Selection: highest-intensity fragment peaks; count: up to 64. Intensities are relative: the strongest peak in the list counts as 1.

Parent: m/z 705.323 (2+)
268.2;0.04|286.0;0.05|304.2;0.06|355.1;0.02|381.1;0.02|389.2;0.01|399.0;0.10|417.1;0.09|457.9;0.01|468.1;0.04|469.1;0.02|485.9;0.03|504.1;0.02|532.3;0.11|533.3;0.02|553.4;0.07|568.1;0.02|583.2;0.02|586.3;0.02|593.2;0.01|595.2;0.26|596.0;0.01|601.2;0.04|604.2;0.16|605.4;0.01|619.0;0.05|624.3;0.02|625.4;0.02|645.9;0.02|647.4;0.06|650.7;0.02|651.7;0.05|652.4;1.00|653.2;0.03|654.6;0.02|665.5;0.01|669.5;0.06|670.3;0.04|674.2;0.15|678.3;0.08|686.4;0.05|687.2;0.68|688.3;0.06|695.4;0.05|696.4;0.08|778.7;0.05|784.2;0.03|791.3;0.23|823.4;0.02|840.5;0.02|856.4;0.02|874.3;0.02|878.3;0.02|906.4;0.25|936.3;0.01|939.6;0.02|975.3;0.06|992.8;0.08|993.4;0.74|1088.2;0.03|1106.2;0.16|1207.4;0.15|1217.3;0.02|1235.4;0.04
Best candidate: TTTISDSGDDIER
Reliability: confident
Calculated monoisotopic mass: 1408.6318 Da | Intensity explained: 57% | Bonds covered: 7 of 12 | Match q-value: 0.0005
Fragment assignments: 532.3 (y4), 647.4 (y5), 791.3 (y7), 906.4 (y8), 993.4 (y9), 1207.4 (y11), 604.2 (y11^2), 878.3 (b9), 1235.4 (b12), 686.4 (y6-H2O), 687.2 (y6-NH3), 595.2 (y11-H2O^2), 601.2 (b6-H2O), 678.3 (a7), 399.0 (b4-H2O or y3-H2O), 417.1 (y3 or b4), 1106.2 (y10 or b11), 696.4 (precursor-H2O^2), 533.3 (y4 iso1)

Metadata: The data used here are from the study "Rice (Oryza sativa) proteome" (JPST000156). Sample origin: Oryza sativa. Experimental condition: material: undifferentiated cultured cells; extract: tryptic digest; fraction: SCX fraction 1. The proteins were cleaved with trypsin. The instrument used was LTQ Orbitrap. Expect fragment mass errors of up to 0.5 m/z.